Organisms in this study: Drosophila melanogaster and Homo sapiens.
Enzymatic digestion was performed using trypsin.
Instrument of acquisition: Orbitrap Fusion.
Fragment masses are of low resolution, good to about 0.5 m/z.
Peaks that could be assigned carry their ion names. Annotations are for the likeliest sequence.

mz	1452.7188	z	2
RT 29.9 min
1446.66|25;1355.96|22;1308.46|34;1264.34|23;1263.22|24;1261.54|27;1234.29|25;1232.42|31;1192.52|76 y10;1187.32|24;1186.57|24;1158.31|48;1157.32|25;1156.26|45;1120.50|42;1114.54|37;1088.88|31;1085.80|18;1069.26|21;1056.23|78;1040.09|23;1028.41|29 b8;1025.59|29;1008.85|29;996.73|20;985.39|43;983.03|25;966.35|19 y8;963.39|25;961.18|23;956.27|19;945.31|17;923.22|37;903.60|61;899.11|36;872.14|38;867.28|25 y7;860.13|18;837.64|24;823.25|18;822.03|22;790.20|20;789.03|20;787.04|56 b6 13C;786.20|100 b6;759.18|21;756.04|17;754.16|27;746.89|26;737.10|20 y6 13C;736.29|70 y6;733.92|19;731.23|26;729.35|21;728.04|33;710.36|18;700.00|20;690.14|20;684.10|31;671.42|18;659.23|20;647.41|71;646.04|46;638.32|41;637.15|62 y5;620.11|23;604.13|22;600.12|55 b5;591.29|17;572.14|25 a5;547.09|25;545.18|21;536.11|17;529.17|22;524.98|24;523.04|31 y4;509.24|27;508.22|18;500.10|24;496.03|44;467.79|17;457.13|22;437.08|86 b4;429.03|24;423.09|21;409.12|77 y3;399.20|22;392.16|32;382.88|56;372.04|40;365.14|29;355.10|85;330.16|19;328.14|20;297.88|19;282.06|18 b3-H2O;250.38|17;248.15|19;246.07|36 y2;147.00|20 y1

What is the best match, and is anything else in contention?
IDAHYWLEEGDALKAPEVMVNNYVK
Probability: 99%

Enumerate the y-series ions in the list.
y1, y2, y3, y4, y5, y6, y7, y8 and y10.

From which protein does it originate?
CG9273-PA (CG9273, C0MJ04, Drosophila melanogaster), residues 80 to 104; number of other genes with the same peptide: 1.

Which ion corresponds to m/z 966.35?
The m/z 966.35 peak is y8, meaning the last 8 residues (VMVNNYVK), charge 1+.